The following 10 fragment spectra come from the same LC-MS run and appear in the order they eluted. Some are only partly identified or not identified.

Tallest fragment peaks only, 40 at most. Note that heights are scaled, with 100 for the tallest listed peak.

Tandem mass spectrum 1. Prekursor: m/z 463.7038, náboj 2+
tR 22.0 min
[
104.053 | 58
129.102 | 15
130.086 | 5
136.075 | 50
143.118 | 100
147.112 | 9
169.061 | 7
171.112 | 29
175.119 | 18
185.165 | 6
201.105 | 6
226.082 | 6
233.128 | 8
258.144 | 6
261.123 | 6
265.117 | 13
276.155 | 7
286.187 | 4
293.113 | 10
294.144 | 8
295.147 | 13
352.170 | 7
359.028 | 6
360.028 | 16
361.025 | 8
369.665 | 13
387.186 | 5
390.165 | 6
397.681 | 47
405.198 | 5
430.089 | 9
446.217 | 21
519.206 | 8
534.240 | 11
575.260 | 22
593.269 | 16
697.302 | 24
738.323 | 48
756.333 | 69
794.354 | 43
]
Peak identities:
- 147.112: y1 +K
- 276.155: y2 +E
- 405.198: y3 +E
- 534.240: y4 +E
- 697.302: y5 +Y
- 794.354: y6 +P
- 397.681: y6^2+
- 129.102: y1-18
- 130.086: y1-17
- 258.144: y2-18
- 387.186: y3-18
- 201.105: a2
- 390.165: internal PYE
- 519.206: internal PYEE
- 104.053: immonium M
- 136.075: immonium Y
Top candidate: MPYEEEK as its M+1 isotope
Est. probability: 99%
Mods: none | Stretches of unproven order: none

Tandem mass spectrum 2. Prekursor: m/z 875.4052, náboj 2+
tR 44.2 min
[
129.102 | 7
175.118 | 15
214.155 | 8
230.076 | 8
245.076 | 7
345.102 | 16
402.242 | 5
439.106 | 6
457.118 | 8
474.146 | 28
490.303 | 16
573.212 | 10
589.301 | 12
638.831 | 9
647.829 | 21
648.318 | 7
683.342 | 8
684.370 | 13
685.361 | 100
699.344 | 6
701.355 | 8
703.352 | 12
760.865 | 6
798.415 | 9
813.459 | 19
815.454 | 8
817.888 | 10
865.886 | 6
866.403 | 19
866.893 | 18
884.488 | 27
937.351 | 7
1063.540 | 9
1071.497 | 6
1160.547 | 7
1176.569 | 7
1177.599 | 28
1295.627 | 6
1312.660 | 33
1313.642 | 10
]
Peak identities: no ion series assigned
Top candidate: no confident match

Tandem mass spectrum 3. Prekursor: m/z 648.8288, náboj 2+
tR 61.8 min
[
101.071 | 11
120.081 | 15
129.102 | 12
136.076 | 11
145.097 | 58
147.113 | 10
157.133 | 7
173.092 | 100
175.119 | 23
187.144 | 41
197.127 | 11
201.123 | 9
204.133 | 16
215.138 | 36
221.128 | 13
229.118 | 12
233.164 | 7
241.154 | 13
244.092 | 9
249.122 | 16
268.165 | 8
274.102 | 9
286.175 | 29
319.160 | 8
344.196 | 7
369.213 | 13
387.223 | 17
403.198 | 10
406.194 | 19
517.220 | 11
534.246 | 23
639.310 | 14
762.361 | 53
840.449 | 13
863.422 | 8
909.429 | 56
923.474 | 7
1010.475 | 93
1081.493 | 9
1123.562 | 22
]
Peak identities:
- 147.113: y1 +K
- 204.133: y2 +G
- 319.160: y3 +D
- 406.194: y4 +S
- 534.246: y5 +Q
- 762.361: y7 +ID
- 909.429: y8 +F
- 1010.475: y9 +T
- 1123.562: y10 +I
- 173.092: b2 +TA
- 286.175: b3 +I
- 387.223: b4 +T
- 129.102: y1-18
- 517.220: y5-17
- 268.165: b3-18
- 369.213: b4-18
- 145.097: a2
- 187.144: internal IT-28
- 197.127: internal IT-18
- 201.123: internal ID-28
- 215.138: internal IT
- 221.128: internal TF-28
- 229.118: internal ID
- 244.092: internal DQ
- 249.122: internal TF
- 101.071: immonium Q
- 120.081: immonium F
Top candidate: TAITFIDQSDGK as its M+1 isotope
Est. probability: 99%
Mods: none | Stretches of unproven order: T1-A2, I6-D7

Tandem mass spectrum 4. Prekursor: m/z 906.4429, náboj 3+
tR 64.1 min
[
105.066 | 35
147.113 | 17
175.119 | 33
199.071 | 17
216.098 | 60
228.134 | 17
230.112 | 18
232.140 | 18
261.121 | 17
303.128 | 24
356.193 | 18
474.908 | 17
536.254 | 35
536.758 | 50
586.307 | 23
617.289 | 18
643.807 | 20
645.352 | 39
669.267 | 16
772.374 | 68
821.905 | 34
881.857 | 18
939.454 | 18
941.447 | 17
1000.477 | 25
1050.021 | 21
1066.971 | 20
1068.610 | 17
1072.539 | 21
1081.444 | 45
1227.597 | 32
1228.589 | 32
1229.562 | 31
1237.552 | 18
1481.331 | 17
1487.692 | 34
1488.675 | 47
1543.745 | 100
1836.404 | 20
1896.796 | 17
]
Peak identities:
- 147.113: y1 +K
- 645.352: y6
- 1543.745: y14
- 772.374: y14^2+
- 821.905: y15^2+ +V
- 1000.477: y18^2+ +TQQ
- 1050.021: y19^2+ +V
- 216.098: b2 +SQ
- 303.128: b3 +S
- 941.447: y17-17^2+
- 199.071: b2-17
- 356.193: internal QQV
Top candidate: SQSESVVTQQVPGDIEMQQPGSEKK as its M+1 isotope
Est. probability: 90%
Mods: none | Source protein: MLO-like protein (MLO, A0AAF6BDU1) | Stretches of unproven order: S1-Q2, E4-V6, T8-Q10, P12-Q19, P20-K24

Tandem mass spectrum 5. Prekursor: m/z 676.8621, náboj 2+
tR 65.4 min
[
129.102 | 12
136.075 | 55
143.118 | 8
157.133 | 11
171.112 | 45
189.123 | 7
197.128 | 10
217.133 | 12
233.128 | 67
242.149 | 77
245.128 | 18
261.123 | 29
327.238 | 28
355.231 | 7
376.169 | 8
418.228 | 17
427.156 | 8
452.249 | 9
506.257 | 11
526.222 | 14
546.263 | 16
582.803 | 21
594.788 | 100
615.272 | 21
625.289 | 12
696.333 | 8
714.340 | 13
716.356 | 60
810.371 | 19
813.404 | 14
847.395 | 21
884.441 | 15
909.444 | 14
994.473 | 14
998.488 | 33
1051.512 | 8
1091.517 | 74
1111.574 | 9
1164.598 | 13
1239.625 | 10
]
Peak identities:
- 189.123: y2 +VA
- 615.272: y6
- 714.340: y7 +V
- 813.404: y8 +V
- 884.441: y9 +A
- 998.488: y10 +N
- 1111.574: y11 +I
- 1239.625: y13 +GA
- 171.112: b2 +IG
- 242.149: b3 +A
- 355.231: b4 +I
- 1164.598: b12
- 582.803: b12^2+
- 696.333: y7-18
- 452.249: b5-17
- 143.118: a2
- 327.238: a4
- 427.156: internal HSSD
Top candidate: IGAINAVVHSSDVA
Est. probability: 99%
Mods: none | Stretches of unproven order: H9-D12, V13-A14

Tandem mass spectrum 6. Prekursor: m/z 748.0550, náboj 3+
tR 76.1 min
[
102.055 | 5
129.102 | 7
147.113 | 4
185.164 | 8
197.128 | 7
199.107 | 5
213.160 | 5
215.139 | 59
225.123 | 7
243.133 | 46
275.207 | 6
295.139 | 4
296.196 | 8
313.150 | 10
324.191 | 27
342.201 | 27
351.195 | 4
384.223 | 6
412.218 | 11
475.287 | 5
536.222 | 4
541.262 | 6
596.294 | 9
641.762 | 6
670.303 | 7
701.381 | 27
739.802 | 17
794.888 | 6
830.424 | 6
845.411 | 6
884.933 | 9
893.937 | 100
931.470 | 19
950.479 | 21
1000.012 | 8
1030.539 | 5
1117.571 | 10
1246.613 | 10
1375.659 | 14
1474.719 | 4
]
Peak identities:
- 147.113: y1 +K
- 275.207: y2 +K
- 475.287: y4 +AE
- 701.381: y6 +PE
- 351.195: y6^2+
- 830.424: y7 +E
- 931.470: y8 +T
- 1030.539: y9 +V
- 1117.571: y10 +S
- 1246.613: y11 +E
- 1375.659: y12 +E
- 1474.719: y13 +V
- 794.888: y14^2+ +N
- 845.411: y15^2+ +T
- 893.937: y16^2+ +P
- 950.479: y17^2+ +L
- 1000.012: y18^2+ +V
- 243.133: b2 +EI
- 342.201: b3 +V
- 129.102: y1-18
- 884.933: y16-18^2+
- 225.123: b2-18
- 324.191: b3-18
- 102.055: a1
- 215.139: a2
- 185.164: internal IV-28
- 199.107: internal PT
- 213.160: internal IV
- 295.139: internal PTN-18
- 313.150: internal PTN
- 412.218: internal PTNV
- 541.262: internal PTNVE
- 670.303: internal PTNVEE
Top candidate: EIVLPTNVEESVTEPEAEKK as its M+1 isotope
Est. probability: 99%
Mods: none | Source protein: Uncharacterized protein (MARPO_0081s0068, A0A2R6WKH0) | Stretches of unproven order: E1-I2, P15-E16, A17-E18

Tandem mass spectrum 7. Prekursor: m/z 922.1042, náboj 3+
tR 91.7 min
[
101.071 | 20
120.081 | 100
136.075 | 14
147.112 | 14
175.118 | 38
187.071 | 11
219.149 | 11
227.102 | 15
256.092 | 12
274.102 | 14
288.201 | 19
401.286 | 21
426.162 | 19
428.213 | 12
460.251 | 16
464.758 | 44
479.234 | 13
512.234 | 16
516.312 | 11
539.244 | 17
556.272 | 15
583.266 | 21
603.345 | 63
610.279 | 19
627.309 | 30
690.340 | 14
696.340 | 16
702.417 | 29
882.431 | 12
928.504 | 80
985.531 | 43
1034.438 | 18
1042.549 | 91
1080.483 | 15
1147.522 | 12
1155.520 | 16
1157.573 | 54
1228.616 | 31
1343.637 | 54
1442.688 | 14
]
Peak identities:
- 175.118: y1 +R
- 288.201: y2 +L
- 401.286: y3 +L
- 516.312: y4 +D
- 603.345: y5 +S
- 702.417: y6 +V
- 928.504: y8 +PE
- 464.758: y8^2+
- 985.531: y9 +G
- 1042.549: y10 +G
- 1157.573: y11 +D
- 1228.616: y12 +A
- 1343.637: y13 +D
- 1442.688: y14 +V
- 556.272: b5
- 627.309: b6 +A
- 426.162: b4-17
- 539.244: b5-17
- 610.279: b6-17
- 882.431: b9-18
- 1155.520: b12-18
- 101.071: a1
- 187.071: internal DA
- 227.102: internal PE
- 256.092: internal GSE-18
- 274.102: internal GSE
- 428.213: internal AQDL
- 120.081: immonium F
Top candidate: QAQDLASSVGSEFVDADGGPEVSDLLR as its M+2 isotope
Est. probability: 90%
Mods: none | Source protein: Methyltransferase small domain-containing protein (AXG93_167s1300, A0A176WNH0) | Stretches of unproven order: Q1-L5, S7-F13, P20-E21

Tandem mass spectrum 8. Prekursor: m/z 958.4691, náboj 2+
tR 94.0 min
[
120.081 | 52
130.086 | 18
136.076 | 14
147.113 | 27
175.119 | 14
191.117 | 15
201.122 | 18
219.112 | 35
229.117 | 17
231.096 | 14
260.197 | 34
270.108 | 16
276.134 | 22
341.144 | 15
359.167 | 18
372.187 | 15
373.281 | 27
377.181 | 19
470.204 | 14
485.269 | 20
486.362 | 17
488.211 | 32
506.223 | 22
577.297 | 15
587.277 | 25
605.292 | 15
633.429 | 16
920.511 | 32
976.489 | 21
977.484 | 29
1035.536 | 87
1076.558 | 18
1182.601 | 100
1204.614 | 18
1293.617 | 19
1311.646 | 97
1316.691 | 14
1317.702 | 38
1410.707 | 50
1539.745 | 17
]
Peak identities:
- 147.113: y1 +K
- 260.197: y2 +L
- 373.281: y3 +L
- 486.362: y4 +L
- 633.429: y5 +F
- 920.511: y8 +GDD
- 1035.536: y9 +N[Deamidated]
- 1182.601: y10 +F
- 1311.646: y11 +E
- 1410.707: y12 +V
- 1539.745: y13 +E
- 219.112: b2 +FA
- 276.134: b3 +G
- 377.181: b4 +T
- 506.223: b5 +E
- 605.292: b6 +V
- 130.086: y1-17
- 359.167: b4-18
- 488.211: b5-18
- 587.277: b6-18
- 191.117: a2
- 577.297: a6
- 201.122: internal EV-28
- 229.117: internal EV
- 231.096: internal TE
- 120.081: immonium F
Top candidate: FAGTEVEFN[Deamidated]GDDFLLLK
Est. probability: 99%
Mods: deamidation on N9 | Source protein: 20 kDa chaperonin, chloroplastic (AXG93_1040s1240, A0A176VF36) | Stretches of unproven order: F1-A2, G10-D12

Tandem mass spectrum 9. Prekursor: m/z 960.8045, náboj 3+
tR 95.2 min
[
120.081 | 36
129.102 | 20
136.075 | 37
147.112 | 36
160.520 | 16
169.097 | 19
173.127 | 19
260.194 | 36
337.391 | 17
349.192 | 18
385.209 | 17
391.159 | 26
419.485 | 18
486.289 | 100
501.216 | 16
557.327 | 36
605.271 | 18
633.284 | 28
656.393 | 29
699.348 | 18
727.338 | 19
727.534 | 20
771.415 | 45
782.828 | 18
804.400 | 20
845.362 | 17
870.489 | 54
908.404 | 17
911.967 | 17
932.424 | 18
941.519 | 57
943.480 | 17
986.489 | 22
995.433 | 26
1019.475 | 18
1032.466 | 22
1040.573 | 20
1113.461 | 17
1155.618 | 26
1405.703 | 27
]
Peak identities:
- 147.112: y1 +K
- 260.194: y2 +I
- 486.289: y4 +PE
- 557.327: y5 +A
- 656.393: y6 +V
- 771.415: y7 +D
- 870.489: y8 +V
- 941.519: y9 +A
- 1155.618: y11 +DV
- 1405.703: y13 +SY
- 986.489: y19^2+
- 391.159: b3 +FQD
- 633.284: b5 +LE
- 908.404: b8 +AGF
- 995.433: b9 +S
- 129.102: y1-18
- 169.097: internal AP
- 120.081: immonium F
- 136.075: immonium Y
Top candidate: FQDLEAGFSPDGPLSYDVAVDVAPEIK as its M+1 isotope
Est. probability: 99%
Mods: none | Stretches of unproven order: F1-D3, L4-E5, A6-F8, P10-L14, S15-Y16, D17-V18, P24-E25

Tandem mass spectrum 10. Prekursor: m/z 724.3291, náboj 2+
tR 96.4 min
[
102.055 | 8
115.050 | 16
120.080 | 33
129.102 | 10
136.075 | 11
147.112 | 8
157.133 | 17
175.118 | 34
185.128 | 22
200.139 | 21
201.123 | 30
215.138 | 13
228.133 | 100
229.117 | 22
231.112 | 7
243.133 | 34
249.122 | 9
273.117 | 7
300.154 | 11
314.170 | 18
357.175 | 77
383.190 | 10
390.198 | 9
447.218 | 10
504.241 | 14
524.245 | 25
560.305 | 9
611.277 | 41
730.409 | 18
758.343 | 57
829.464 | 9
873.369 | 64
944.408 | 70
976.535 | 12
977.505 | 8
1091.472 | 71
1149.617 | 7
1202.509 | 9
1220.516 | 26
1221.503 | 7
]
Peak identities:
- 175.118: y1 +R
- 524.245: y4 +SFD
- 611.277: y5 +S
- 758.343: y6 +F
- 873.369: y7 +D
- 944.408: y8 +A
- 1091.472: y9 +F
- 1220.516: y10 +E
- 115.050: b1 +[Carbamyl]-A
- 228.133: b2 +L
- 357.175: b3 +E
- 504.241: b4 +F
- 273.117: y2-17
- 1202.509: y10-18
- 200.139: a2
- 215.138: internal LE-28
- 243.133: internal LE
- 390.198: internal LEF
- 102.055: immonium E
- 120.080: immonium F
Top candidate: [Carbamyl]-ALEFADFSSFDR
Est. probability: 90%
Mods: carbamylation on the N-terminus | Stretches of unproven order: S9-D11

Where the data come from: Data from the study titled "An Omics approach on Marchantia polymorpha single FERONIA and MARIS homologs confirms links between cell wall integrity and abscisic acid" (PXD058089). The sample was taken from Marchantia polymorpha. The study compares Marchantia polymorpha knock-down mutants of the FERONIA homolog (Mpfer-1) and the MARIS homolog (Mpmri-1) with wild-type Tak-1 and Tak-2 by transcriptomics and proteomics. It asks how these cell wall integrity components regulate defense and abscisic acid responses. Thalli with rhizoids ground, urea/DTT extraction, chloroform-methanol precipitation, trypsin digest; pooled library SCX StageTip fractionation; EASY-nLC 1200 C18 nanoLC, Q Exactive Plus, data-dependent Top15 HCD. Proteolytic enzyme: trypsin. Fragmentation by HCD; spectra measured on Q Exactive Plus.